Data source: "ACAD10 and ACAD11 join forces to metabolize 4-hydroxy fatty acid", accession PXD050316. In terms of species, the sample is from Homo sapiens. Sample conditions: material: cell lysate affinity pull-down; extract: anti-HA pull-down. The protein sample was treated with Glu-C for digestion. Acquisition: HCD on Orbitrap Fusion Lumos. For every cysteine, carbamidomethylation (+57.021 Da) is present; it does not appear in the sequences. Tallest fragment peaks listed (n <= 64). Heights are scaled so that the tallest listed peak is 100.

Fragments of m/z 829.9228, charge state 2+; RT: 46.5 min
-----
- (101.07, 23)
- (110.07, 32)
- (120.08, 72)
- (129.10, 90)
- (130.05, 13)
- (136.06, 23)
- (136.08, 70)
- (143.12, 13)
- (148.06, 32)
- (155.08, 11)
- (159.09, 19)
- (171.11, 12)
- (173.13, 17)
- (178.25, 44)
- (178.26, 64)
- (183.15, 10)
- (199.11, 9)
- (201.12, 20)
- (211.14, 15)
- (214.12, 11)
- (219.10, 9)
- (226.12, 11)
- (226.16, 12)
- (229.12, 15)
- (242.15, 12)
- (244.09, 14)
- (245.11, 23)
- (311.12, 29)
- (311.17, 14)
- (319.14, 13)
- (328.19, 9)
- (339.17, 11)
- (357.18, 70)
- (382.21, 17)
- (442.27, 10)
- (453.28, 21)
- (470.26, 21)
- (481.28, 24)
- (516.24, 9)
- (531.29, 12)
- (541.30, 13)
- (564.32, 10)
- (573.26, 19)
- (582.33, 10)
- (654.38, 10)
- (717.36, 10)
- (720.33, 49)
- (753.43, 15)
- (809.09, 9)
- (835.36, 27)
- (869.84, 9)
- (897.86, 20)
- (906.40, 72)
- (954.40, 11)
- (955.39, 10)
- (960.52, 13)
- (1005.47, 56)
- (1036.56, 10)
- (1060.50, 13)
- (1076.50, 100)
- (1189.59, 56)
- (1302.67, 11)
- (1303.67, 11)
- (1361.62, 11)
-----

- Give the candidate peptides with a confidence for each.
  {"LDQLLAVADFGPRDE": "99%"}

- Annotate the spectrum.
  101.07: immonium Q | 120.08: immonium F | 130.05: y1-H2O | 143.12: AV-CO internal | 148.06: y1 | 155.08: GP internal | 171.11: AV internal | 201.12: a2 | 229.12: b2 | 242.15: QL internal | 244.09: DQ internal | 339.17: b3-H2O | 357.18: b3 | 442.27: a4 | 470.26: b4 | 516.24: y4 | 573.26: y5 | 654.38: b6 | 720.33: y6 | 835.36: y7 | 906.40: y8 | 1005.47: y9 | 1076.50: y10 | 1189.59: y11 | 1302.67: y12 | 1303.67: y12+i

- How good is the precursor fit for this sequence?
  m/z calculated: 829.9229. Resulting error: -0.1 ppm.

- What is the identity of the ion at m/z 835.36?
  The signal at m/z 835.36 is annotated y7: the last 7 residues (DFGPRDE), charge 1+.

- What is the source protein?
  Putative ribosome-binding factor A, mitochondrial (RBFA, Q8N0V3), residues 193 to 207.